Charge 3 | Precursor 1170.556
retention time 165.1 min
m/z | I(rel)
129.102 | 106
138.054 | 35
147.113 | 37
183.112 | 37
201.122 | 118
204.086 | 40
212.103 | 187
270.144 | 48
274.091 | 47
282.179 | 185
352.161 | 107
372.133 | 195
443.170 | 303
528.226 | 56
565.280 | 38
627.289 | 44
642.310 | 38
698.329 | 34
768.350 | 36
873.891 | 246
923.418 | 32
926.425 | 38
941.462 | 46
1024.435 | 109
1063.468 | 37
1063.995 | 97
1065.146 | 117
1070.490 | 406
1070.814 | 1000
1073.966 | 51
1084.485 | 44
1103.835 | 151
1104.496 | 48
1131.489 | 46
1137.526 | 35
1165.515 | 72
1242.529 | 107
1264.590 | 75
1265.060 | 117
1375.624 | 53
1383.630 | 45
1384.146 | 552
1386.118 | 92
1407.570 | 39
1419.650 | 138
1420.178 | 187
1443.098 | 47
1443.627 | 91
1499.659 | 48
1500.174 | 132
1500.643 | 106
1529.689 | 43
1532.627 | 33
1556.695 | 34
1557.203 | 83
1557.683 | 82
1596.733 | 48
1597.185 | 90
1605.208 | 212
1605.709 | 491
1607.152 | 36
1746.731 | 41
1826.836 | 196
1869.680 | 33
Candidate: ISVPNC(cam)APAASSLDGNKPAESSLAFSNEETSTEK picked at isotope +1
Confidence: 0.90
Runners-up: none close
Mods: carbamidomethylation on C6
Formula: C146H234N40O58S
Theoretical neutral mass: 3507.6311 Da
Bond coverage: 14 of 33
Source protein: A-kinase anchor protein 13 (AKAP13, Q12802)
Protein positions: 531-564
Organism: Homo sapiens
What each peak is: 129.102 y1-H2O+, 147.113 y1+, 183.112 b2-H2O+, 201.122 b2+, 282.179 b3-H2O+, 372.133 PNC(cam) internal, 443.170 PNC(cam)A internal, 565.280 y5+, 1024.435 y9+, 1070.490 y31+++, 1137.526 b12-H2O+, 1242.529 y11+, 1264.590 y24++, 1375.624 y27-NH3++, 1383.630 b14+, 1384.146 y27++, 1419.650 y28++, 1499.659 y29++, 1529.689 y14+, 1556.695 y30++, 1557.203 y30++ iso1, 1557.683 b31-H2O++, 1596.733 y31-NH3++, 1605.208 y31++, 1605.709 y31++ iso1, 1826.836 y17+

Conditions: Organism: Homo sapiens. Conditions of this sample: fraction: 04. Peptides were produced with trypsin as the protease. The data were collected using HCD fragmentation.